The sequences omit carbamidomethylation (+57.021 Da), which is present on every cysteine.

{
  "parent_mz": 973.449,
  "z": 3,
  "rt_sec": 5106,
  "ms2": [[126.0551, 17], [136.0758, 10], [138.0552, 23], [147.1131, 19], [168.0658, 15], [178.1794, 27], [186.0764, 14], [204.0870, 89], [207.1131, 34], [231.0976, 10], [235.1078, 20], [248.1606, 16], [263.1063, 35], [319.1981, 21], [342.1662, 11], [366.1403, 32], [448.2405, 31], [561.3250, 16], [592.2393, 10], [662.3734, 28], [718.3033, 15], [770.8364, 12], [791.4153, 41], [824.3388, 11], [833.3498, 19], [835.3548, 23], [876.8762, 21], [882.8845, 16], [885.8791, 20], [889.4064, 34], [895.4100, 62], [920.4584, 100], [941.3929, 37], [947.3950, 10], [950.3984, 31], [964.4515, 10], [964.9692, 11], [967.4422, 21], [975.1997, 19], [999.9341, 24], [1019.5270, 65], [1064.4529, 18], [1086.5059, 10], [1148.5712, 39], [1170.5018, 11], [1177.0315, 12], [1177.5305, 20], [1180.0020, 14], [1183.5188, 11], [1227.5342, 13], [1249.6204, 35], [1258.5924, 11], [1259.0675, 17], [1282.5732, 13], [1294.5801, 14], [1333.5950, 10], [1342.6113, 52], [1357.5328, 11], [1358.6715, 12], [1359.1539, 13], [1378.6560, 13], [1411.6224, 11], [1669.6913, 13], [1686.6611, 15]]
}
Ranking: {"SFPAYYTSHVQ[Deamidated]EEQ[Deamidated]TEVEETIEATK": "90%"}
Mods: deamidation on Q11 and deamidation on Q14; Monoisotopic mass: 2917.3029 Da; Explained intensity: 64%; Bond coverage: 16 of 24; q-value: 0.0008; Species: Mus musculus; Neutral mass: 2917.325 Da; Stretches of unproven order: S1-F2, P3-Y5, Y6-Q11
Peak annotations: {"imm. Y": 136.0758, "y1": 147.1131, "a2": 207.1131, "Q[Deamidated]T internal": 231.0976, "b2": 235.1078, "y2": 248.1606, "y3": 319.1981, "y4": 448.2405, "y5": 561.3250, "y6": 662.3734, "b13^2": 770.8364, "y7": 791.4153, "b14^2": 835.3548, "b15-H2O^2": 876.8762, "b15^2": 885.8791, "y23^3": 895.4100, "y8": 920.4584, "b16-H2O^2": 941.3929, "b16^2": 950.3984, "p-H2O^3": 967.4422, "b17^2": 999.9341, "y9": 1019.5270, "b18^2": 1064.4529, "y19-H2O^2": 1086.5059, "y10": 1148.5712, "b20-H2O^2": 1170.5018, "y20^2": 1177.0315, "y20^2 M+1": 1177.5305, "b21-NH3^2": 1227.5342, "y11": 1249.6204, "b11": 1282.5732, "y23-H2O^2": 1333.5950, "y23^2": 1342.6113, "y12": 1378.6560, "b12": 1411.6224, "b14": 1669.6913}

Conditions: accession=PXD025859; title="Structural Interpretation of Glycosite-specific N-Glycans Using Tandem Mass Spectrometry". Recorded for this sample: organism: Mus musculus; material: brain; treatment: sialidase. The peptides come from proteins digested with trypsin. MS instrument: Orbitrap Fusion Lumos | fragmentation: HCD.